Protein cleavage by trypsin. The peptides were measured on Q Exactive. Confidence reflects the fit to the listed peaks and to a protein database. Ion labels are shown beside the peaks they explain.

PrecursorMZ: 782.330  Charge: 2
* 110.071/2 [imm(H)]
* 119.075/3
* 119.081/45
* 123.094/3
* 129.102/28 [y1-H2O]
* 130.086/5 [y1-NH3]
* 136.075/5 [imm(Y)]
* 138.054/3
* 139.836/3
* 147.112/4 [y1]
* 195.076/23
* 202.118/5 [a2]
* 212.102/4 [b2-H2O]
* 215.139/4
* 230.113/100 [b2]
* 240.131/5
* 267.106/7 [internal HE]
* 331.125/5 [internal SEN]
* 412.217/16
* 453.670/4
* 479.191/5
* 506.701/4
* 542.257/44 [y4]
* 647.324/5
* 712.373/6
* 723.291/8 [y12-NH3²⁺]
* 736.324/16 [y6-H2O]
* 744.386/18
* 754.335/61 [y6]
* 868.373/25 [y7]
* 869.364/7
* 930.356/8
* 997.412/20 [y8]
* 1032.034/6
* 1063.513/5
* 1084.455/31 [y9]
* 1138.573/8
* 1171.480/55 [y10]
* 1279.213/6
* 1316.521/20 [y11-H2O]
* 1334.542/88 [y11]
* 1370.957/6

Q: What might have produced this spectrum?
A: TQYSSENPDHEEK
Confidence: 99%